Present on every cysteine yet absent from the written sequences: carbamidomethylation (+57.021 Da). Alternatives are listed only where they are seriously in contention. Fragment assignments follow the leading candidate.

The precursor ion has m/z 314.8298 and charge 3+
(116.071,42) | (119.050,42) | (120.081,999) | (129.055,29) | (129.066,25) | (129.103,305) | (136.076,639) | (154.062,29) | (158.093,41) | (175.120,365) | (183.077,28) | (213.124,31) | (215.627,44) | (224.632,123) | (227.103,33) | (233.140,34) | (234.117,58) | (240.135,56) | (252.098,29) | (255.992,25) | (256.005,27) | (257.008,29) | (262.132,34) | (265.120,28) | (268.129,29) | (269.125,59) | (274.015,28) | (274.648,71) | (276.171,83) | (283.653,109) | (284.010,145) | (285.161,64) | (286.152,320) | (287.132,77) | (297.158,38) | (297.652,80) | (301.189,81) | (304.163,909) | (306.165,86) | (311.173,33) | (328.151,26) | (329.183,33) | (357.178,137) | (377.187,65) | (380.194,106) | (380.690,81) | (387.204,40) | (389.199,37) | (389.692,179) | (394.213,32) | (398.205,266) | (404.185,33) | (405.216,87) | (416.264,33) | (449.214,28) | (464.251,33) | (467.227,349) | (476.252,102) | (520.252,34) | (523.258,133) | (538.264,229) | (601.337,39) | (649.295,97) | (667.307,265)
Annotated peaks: 175.120 = y1 +R, 304.163 = y2 +E, 467.227 = y3 +Y, 234.117 = y3²⁺, 538.264 = y4 +A, 667.307 = y5 +E, 398.205 = y6²⁺ +K, 276.171 = b2 +FK, 405.216 = b3 +E, 476.252 = b4 +A, 158.093 = y1-NH3, 286.152 = y2-H2O, 449.214 = y3-H2O, 520.252 = y4-H2O, 649.295 = y5-H2O, 389.199 = y6-H2O²⁺, 389.692 = y6-NH3²⁺, 387.204 = b3-H2O, 311.173 = int. KEA-H2O, 329.183 = int. KEA, 120.081 = imm. F, 136.076 = imm. Y
Best match: FKEAYER
Assignment confidence: confident, 99%
Modifications: none
Bond coverage: 6 of 6
Protein match: Zinc finger protein 3 (ZNF3, P17036)
Residues whose order the peaks leave open: none

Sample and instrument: Sample species: Homo sapiens. The protease used was trypsin. MS/MS fragmentation: HCD.